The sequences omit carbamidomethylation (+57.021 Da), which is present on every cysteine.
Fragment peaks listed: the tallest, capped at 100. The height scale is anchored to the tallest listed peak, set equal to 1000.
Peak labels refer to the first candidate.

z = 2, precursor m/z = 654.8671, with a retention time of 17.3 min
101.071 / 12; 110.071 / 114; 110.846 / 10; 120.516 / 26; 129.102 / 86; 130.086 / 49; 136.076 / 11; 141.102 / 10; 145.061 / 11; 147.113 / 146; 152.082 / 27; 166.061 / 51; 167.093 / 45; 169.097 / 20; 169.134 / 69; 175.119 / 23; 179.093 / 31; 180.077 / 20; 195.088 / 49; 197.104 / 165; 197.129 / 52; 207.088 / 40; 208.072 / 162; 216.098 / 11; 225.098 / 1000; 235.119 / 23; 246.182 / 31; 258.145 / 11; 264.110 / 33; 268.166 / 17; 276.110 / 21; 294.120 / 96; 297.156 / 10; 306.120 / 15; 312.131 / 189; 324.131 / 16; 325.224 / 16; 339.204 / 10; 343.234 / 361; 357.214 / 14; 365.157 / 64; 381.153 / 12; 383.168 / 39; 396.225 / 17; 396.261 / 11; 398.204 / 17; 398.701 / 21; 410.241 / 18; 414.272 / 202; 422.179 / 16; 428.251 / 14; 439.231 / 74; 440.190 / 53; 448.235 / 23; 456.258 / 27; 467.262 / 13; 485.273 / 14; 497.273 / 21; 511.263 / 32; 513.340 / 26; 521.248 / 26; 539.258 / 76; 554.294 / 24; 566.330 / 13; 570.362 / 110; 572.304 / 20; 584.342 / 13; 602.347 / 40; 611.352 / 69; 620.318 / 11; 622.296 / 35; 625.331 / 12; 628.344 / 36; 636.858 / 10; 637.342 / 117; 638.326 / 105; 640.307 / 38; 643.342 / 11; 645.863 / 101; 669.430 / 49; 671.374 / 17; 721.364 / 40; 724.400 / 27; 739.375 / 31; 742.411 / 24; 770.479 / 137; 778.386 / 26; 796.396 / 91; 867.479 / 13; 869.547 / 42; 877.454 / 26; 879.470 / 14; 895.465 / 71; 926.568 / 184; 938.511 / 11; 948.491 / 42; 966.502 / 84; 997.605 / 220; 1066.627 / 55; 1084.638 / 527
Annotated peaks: 225.098: b2, 1084.638: y12, 343.234: y3, 997.605: y11, 414.272: y4, 312.131: b3, 926.568: y10, 197.104: a2, 147.113: y1, 770.479: y8, 110.071: imm H, 570.362: y6, 645.863: precursor-H2O++, 294.120: b3-H2O, 796.396: b9, 129.102: y1-H2O, 966.502: b11, 539.258: b6, 439.231: b10-H2O++, 895.465: b10, 169.134: int PV-CO, 611.352: y13++, 365.157: b4-H2O, 1066.627: y12-H2O, 440.190: b5, 197.129: int PV, 130.086: y1-NH3, 669.430: y7, 948.491: b11-H2O, 869.547: y9, 207.088: b2-H2O, 721.364: b8-H2O, 602.347: y13-H2O++, 383.168: b4, 640.307: b7, 622.296: b7-H2O, 511.263: a6, 739.375: b8, 246.182: y2, 521.248: b6-H2O, 513.340: y5, 877.454: b10-H2O, 778.386: b9-H2O, 448.235: b10++, 398.701: b9++, 169.097: int AP, 268.166: int VAP, 422.179: b5-H2O, 325.224: y3-H2O, 357.214: int GVTV, 258.145: int GVT, 396.261: y4-H2O, 938.511: a11, 216.098: int SAG, 141.102: int AP-CO
ID: SHSAGVTVGVAPVK (confident, 99%)
Modifications: none
Theoretical neutral mass: 1307.7197 Da
Bond coverage: 13 of 13
Taxon: Mus musculus
Precursor neutral mass: 1307.720 Da

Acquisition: The sample comes from Mus musculus. Sample conditions: material: blood plasma. The protease used was trypsin. Peptide fragmentation: HCD.